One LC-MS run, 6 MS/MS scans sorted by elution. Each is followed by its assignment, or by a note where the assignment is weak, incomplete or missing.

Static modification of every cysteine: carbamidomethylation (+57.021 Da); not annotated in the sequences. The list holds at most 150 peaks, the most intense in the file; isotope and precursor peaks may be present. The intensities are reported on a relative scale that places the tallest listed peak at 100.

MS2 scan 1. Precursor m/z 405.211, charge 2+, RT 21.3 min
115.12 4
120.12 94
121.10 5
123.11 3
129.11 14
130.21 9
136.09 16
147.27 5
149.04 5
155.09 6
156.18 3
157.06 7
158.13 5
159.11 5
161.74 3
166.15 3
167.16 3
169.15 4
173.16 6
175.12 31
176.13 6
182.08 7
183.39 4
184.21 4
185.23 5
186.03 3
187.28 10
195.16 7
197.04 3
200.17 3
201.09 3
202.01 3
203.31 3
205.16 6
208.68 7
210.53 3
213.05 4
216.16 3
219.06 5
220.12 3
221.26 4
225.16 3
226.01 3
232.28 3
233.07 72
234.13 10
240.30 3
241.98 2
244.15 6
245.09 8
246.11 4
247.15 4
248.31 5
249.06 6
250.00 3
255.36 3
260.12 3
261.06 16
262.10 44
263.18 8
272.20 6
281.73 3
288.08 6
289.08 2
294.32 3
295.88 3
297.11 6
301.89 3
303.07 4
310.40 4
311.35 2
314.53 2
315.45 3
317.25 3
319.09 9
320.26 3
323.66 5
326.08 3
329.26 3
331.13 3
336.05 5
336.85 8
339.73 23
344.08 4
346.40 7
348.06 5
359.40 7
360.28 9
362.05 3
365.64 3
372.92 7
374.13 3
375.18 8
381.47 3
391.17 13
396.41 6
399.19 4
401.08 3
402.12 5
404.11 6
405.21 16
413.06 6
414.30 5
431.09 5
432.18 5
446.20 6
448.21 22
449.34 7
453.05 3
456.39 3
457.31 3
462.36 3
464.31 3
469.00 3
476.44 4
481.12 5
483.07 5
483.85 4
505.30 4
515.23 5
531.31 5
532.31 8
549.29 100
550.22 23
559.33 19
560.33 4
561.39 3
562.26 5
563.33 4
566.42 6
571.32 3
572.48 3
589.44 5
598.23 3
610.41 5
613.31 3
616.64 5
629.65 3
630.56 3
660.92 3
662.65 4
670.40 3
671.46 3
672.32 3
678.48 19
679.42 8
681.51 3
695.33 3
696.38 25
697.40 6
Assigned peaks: 120.12 imm. F, 175.12 y1, 233.07 a2, 245.09 y2-17, 261.06 b2, 262.10 y2, 391.17 y3, 448.21 y4, 449.34 y4 isotope, 532.31 y5-17, 549.29 y5, 550.22 y5 isotope, 696.38 y6, 697.40 y6 isotope
Interpretation: LFTGESR
Est. probability: 0.99
Matched intensity: 41%

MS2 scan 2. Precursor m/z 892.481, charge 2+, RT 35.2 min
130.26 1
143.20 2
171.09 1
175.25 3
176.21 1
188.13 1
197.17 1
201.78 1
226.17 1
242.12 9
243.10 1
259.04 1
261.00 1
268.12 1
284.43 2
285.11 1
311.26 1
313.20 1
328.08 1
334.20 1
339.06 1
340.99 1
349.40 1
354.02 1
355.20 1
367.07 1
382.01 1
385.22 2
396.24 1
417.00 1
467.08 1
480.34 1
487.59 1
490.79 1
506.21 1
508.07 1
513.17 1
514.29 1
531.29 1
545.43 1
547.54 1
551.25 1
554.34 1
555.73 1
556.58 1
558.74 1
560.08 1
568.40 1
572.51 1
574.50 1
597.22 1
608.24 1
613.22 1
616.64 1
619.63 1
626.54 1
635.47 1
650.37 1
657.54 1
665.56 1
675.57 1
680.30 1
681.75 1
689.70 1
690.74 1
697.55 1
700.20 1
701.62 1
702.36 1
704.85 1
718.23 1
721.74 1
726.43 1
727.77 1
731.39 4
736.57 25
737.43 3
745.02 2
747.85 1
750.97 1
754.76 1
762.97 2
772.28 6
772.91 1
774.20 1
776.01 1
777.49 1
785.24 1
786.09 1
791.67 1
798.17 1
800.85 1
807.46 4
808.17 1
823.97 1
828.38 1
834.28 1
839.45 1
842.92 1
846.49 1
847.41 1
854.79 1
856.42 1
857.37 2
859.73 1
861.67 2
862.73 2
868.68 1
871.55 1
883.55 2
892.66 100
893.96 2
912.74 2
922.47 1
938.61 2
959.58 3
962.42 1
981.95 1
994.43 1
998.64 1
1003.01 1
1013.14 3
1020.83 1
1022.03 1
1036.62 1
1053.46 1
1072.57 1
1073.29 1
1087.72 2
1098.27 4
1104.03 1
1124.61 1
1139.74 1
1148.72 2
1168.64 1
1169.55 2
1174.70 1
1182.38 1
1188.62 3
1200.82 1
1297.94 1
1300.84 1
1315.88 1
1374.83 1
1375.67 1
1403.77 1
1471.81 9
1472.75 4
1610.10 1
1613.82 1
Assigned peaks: 143.20 a2, 171.09 b2, 175.25 y1, 242.12 b3, 313.20 b4, 568.40 a7, 731.39 y6, 736.57 y13^2, 772.28 y14^2, 846.49 y7, 847.41 y7 isotope, 857.37 y16^2, 938.61 b10, 959.58 y8, 1036.62 b11-17, 1053.46 b11, 1087.72 y9, 1168.64 b12, 1188.62 y10, 1374.83 y12, 1375.67 y12 isotope, 1471.81 y13, 1472.75 y13 isotope, 1613.82 y15
Interpretation: AVAAPGETKIDDELAKR
Est. probability: 0.99
Matched intensity: 28%
Protein's organism: Methylorubrum extorquens

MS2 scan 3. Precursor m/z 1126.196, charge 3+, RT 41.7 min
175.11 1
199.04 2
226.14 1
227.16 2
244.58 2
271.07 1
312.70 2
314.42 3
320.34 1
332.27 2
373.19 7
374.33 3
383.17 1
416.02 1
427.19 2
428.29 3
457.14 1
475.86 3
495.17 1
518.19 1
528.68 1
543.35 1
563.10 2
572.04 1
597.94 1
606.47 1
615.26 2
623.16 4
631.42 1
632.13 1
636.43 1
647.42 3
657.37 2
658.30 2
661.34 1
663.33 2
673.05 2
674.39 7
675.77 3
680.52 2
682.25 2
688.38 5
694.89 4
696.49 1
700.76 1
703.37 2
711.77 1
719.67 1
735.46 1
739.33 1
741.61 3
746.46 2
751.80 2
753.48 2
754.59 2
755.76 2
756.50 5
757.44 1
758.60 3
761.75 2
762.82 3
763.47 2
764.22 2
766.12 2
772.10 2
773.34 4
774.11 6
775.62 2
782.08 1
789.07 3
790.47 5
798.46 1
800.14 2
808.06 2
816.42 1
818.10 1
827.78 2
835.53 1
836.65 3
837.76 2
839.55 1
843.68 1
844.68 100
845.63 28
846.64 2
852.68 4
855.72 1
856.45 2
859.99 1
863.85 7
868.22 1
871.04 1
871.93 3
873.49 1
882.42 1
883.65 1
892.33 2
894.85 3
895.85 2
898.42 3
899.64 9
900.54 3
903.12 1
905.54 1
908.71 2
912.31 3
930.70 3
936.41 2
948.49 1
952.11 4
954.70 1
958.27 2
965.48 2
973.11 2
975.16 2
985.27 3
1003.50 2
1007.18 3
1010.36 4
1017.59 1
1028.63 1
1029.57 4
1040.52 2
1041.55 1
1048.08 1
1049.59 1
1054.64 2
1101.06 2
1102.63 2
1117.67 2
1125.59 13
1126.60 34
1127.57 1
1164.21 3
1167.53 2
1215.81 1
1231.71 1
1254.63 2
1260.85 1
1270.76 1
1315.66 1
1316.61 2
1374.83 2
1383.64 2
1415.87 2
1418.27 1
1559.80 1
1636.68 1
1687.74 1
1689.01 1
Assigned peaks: 674.39 y6-18, 762.82 b14^2, 790.47 y7-17, 844.68 b15^2
Interpretation: LEMVPPWAAEVADDYLDHLQEFDEFVAAR
Est. probability: 0.55
Other contenders: another sequence or form [0.45]

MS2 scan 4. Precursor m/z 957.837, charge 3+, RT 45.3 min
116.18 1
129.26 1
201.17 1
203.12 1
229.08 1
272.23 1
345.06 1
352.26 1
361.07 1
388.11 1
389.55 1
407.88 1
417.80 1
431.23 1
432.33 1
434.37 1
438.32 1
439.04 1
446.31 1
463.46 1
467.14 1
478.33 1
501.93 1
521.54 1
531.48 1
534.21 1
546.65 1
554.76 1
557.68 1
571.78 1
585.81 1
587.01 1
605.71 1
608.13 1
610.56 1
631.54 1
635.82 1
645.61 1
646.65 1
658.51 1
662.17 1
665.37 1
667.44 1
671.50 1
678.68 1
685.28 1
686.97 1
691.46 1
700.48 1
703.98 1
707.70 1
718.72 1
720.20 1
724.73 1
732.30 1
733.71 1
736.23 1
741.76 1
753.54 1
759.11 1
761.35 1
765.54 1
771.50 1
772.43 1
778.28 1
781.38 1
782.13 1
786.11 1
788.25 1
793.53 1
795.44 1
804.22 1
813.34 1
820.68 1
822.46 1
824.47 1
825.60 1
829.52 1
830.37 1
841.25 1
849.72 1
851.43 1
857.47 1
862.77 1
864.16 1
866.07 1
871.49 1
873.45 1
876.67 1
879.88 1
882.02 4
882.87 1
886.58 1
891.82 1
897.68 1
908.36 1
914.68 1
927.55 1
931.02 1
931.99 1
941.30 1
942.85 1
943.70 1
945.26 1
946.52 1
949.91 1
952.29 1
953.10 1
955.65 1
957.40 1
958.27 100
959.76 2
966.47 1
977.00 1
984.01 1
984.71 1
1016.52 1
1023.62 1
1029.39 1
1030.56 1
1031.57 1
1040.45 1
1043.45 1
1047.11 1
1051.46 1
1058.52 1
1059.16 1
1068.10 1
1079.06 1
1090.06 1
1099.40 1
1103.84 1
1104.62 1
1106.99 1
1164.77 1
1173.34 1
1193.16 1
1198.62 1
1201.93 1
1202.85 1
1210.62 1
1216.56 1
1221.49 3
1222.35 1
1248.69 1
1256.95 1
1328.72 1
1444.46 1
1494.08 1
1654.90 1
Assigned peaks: 201.17 a2, 229.08 b2, 431.23 y4, 432.33 y4 isotope, 882.02 y25^3, 984.01 y18^2, 1221.49 b23^2
Interpretation: VEPALRAPAPQAPQYRPAQGNLDAQGR
Est. probability: 0.90
Matched intensity: 7%
Protein's organism: Methylorubrum extorquens

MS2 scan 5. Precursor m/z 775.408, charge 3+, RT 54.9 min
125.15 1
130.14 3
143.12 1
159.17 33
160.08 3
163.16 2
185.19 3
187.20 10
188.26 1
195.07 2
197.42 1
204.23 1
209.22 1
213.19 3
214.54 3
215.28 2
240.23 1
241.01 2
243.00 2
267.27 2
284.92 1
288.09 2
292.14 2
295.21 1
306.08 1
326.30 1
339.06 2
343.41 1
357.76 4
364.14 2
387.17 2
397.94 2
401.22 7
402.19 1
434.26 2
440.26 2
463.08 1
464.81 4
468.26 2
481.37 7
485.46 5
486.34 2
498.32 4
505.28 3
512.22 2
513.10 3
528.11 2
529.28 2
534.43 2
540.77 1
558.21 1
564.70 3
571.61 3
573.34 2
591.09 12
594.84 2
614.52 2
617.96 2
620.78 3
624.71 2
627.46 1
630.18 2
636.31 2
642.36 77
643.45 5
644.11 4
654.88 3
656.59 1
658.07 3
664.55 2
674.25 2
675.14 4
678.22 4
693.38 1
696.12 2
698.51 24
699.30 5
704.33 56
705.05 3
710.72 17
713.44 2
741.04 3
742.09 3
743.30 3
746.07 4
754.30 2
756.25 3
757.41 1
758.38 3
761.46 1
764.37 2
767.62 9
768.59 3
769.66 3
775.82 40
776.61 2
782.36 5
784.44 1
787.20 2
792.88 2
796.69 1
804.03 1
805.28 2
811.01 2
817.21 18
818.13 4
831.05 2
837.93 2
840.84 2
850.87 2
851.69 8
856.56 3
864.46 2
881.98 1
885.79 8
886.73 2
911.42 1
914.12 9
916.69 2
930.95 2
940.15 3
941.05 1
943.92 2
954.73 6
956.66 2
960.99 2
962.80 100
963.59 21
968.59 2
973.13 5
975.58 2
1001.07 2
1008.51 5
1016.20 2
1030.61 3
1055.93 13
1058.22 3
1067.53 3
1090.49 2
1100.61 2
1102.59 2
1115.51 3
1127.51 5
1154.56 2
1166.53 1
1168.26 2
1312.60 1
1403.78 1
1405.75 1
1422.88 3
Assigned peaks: 159.17 imm. W, 187.20 a2, 215.28 b2, 401.22 b3, 402.19 b3 isotope, 498.32 b4, 591.09 y16^3, 642.36 y18^3, 698.51 y19-17^3 or y19-18^3, 704.33 y19^3, 710.72 y13^2, 767.62 y14^2, 782.36 y8, 817.21 y15^2, 914.12 y17^2, 962.80 y18^2, 1055.93 y19^2
Interpretation: TLWPGHVNPRPTWPAEAAPAR
Est. probability: 0.99
Matched intensity: 51%

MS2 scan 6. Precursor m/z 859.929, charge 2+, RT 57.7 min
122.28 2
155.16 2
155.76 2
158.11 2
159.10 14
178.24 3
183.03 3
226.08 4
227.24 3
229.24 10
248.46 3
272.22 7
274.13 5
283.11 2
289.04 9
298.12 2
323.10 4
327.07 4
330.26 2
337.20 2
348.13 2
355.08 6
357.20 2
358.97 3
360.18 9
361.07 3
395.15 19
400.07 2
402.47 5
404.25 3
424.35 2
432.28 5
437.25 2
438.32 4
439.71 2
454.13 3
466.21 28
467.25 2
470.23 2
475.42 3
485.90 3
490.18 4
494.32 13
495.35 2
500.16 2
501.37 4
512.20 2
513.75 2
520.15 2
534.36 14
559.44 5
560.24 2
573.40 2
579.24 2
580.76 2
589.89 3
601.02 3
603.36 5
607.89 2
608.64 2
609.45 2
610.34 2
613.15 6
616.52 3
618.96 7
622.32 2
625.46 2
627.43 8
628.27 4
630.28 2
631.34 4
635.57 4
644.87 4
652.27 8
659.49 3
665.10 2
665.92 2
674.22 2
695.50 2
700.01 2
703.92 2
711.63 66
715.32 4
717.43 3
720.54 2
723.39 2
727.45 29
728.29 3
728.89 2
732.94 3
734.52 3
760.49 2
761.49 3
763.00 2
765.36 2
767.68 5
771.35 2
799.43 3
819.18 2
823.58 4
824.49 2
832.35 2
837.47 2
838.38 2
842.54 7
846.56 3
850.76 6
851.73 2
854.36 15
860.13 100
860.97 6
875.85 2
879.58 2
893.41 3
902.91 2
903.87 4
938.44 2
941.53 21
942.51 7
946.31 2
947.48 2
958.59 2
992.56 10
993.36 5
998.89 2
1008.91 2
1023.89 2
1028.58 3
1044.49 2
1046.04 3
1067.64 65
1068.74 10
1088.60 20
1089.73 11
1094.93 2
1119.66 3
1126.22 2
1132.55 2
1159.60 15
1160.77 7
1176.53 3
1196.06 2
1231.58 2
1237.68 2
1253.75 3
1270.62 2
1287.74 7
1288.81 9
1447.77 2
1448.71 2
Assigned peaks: 155.16 a2, 158.11 y1-17, 159.10 imm. W, 183.03 b2, 298.12 b3, 395.15 b4, 402.47 y3, 438.32 a5, 466.21 b5, 467.25 b5 isotope, 501.37 y4, 534.36 y9^2, 627.43 y10^2, 652.27 b6, 711.63 y12^2, 727.45 y6, 728.29 y6 isotope, 842.54 y7, 850.76 parent-18^2, 992.56 b9, 993.36 b9 isotope, 1067.64 y9, 1068.74 y9 isotope, 1253.75 y10
Interpretation: [-17.0265]-QADPAWPKDPEVVQR
Est. probability: 0.99
Matched intensity: 37%

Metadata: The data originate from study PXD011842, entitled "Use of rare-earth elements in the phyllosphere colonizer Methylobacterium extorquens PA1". The sample analysed here came from Methylorubrum extorquens PA1. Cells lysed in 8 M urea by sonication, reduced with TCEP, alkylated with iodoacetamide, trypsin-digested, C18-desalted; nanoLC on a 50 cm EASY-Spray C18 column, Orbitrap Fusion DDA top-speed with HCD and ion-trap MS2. The digestion used trypsin. The instrument was Orbitrap Fusion, and the fragmentation method was HCD. Fragment m/z values are accurate only to about 0.5.